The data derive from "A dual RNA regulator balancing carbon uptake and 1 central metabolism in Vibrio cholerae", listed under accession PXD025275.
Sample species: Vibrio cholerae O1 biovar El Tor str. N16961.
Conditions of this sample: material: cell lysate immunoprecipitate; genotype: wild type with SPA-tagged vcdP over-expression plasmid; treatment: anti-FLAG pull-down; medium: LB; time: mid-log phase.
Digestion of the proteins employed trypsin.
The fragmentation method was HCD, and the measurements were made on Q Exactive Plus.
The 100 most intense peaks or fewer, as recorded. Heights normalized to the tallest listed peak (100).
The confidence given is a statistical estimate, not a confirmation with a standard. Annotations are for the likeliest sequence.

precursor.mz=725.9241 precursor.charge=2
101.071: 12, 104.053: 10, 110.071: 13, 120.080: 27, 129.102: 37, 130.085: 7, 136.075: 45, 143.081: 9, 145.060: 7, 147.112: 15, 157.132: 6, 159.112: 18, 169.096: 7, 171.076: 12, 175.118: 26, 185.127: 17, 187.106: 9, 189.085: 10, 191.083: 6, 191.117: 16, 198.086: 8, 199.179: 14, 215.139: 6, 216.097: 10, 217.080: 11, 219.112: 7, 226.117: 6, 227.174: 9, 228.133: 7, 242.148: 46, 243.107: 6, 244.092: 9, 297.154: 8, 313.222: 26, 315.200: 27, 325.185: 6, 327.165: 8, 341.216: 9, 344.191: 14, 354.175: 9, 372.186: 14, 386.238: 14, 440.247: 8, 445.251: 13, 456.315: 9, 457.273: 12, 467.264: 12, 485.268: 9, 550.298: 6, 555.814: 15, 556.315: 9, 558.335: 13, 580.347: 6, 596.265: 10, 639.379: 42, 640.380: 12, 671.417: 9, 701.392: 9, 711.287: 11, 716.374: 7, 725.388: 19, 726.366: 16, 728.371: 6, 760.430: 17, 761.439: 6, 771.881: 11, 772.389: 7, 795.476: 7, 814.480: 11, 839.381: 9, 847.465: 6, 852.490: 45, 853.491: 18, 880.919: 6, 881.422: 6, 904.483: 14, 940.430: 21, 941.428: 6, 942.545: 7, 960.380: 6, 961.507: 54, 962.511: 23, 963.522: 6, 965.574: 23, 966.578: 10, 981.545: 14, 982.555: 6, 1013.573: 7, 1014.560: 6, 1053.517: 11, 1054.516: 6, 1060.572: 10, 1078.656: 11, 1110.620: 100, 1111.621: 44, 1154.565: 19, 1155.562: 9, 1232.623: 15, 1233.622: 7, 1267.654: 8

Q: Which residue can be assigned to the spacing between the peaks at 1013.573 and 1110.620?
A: The gap equals 97.047 and corresponds to proline (P), which has a residue mass of 97.053.

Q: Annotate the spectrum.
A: 101.071 imm(Q), 157.132 a2, 175.118 y1, 185.127 b2, 228.133 internal-AGV, 242.148 b3, 297.154 internal-PAQ, 313.222 a4, 325.185 internal-AGVP, 341.216 b4, 555.814 y10^2, 556.315 y10^2+i, 701.392 y6, 814.480 y7, 847.465 b9-17, 1013.573 y9, 1110.620 y10, 1111.621 y10+i

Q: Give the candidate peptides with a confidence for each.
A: IAGVPAQINIAEVR - 0.99

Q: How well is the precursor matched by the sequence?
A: From the calculated m/z, 725.9225, an error of +2.3 ppm follows.